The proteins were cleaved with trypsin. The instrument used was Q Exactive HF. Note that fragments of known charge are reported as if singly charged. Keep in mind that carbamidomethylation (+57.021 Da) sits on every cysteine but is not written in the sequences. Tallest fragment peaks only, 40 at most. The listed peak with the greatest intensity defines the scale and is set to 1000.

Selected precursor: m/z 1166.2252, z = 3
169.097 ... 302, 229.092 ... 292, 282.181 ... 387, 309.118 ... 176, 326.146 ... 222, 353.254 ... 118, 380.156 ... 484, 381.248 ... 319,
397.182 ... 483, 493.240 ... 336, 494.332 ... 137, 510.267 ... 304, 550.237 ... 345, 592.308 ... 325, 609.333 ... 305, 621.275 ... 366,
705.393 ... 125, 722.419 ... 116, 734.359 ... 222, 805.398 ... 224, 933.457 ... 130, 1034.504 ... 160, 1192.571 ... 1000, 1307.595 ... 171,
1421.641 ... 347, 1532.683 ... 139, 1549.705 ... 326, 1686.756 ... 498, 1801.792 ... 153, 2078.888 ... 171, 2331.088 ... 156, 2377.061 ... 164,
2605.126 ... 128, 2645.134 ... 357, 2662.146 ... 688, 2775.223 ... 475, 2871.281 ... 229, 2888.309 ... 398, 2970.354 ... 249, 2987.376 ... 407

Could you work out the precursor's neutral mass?
3495.654 Da, obtained as 3 × (m/z − 1.00728).

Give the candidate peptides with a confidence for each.
NNPAIVIIGNNGQINYDHQNDGTTQALASCQR 99%

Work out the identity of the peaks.
internal PA 169.10; b2 229.09; internal PAI 282.18; b3-NH3 309.12; b3 326.15; b4-NH3 380.16; internal PAIV 381.25; b4 397.18; b5-NH3 493.24; internal PAIVI 494.33; b5 510.27; y4 550.24; b6-NH3 592.31; b6 609.33; y5 621.28; b7-NH3 705.39; b7 722.42; y6 734.36; y7 805.40; y8 933.46; y9 1034.50; y11 1192.57; y12 1307.60; y13 1421.64; y14-NH3 1532.68; y14 1549.71; y15 1686.76; y16 1801.79; y18 2078.89; y21 2377.06; y23 2605.13; y24-NH3 2645.13; y24 2662.15; y25 2775.22; y26-NH3 2871.28; y26 2888.31; y27-NH3 2970.35; y27 2987.38

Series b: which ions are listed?
b2, b3, b4, b5, b6 and b7.

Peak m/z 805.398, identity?
m/z 805.398 represents y7, namely the last 7 residues (ALASCQR), charge 1+.

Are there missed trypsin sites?
There are none.